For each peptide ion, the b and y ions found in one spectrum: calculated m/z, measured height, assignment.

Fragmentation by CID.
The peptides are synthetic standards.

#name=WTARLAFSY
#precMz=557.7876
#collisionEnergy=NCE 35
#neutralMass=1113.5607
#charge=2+
182.081|36 y1,258.140|1 b4++,269.113|69 y2
288.134|13 b2,350.200|1 b6++,359.171|1 b3
414.224|1 y7++,416.182|48 y3,423.735|8 b7++
464.748|1 y8++,467.251|43 b8++,487.219|5 y4
515.273|11 b4,600.303|7 y5,628.357|13 b5
699.394|86 b6,756.404|9 y6,827.441|53 y7
846.462|100 b7,928.489|10 y8,933.494|55 b8

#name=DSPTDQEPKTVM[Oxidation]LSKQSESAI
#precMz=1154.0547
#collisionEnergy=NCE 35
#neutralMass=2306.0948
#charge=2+
401.167|2 b4,506.246|1 y5,516.194|1 b5
555.279|1 y10++,599.783|1 b11++,604.813|1 y11++
634.304|2 y6,644.252|4 b6,655.337|1 y12++
673.301|3 b12++,719.385|1 y13++,729.843|1 b13++
762.399|8 y7,773.295|26 b7,773.359|26 b14++
832.432|4 y15++,837.406|1 b15++,849.431|6 y8
896.461|30 y16++,901.435|9 b16++,944.951|8 b17++
953.975|5 y17++,962.515|8 y9,998.443|2 b9
1004.499|3 y18++,1009.473|11 b18++,1052.989|27 b19++
1053.025|27 y19++,1088.507|25 b20++,1096.541|100 y20++
1099.490|10 b10,1109.551|21 y10,1198.559|9 b11
1208.619|6 y11,1309.667|9 y12,1345.594|6 b12
1437.762|1 y13,1458.678|6 b13,1534.815|41 y14
1545.710|7 b14,1663.857|2 y15,1673.805|7 b15
1801.864|1 b16

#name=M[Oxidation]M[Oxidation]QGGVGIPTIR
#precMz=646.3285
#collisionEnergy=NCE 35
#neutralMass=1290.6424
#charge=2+
288.203|1 y2,295.078|5 b2,378.242|1 y7++
389.251|2 y3,423.137|2 b3,435.264|1 y9++
480.158|2 b4,486.303|100 y4,499.293|1 y10++
537.180|2 b5,599.388|4 y5,636.248|12 b6
656.409|27 y6,693.269|2 b7,755.477|4 y7
806.354|39 b8,812.499|5 y8,869.520|12 y9
903.406|1 b9,997.579|10 y10,1004.454|1 b10
1117.538|3 b11,1144.614|1 y11

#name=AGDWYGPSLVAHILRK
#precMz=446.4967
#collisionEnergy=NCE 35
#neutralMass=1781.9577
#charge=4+
129.066|1 b2,147.113|1 y1,177.132|1 y4+++
244.093|3 b3,246.498|1 y6+++,265.195|1 y4++
279.520|1 y7+++,303.214|5 y2,317.215|4 y8+++
333.724|1 y5++,346.226|1 y9+++,369.243|4 y6++
378.577|100 y10+++,397.584|53 y11+++,416.298|4 y3
418.777|21 y7++,430.172|4 b4,451.938|1 y12+++
475.319|12 y8++,513.965|7 y13+++,518.835|17 y9++
529.382|1 y4,546.291|18 b15+++,552.307|17 y14+++
567.361|69 y10++,571.314|8 y15+++,593.235|20 b5
595.872|31 y11++,627.799|1 b12++,650.257|18 b6
666.441|1 y5,677.404|11 y12++,737.478|1 y6
740.883|1 b14++,747.310|1 b7,770.443|1 y13++
834.342|1 b8,836.547|1 y7,856.468|1 y15++
947.426|1 b9,949.631|1 y8,1117.531|1 b11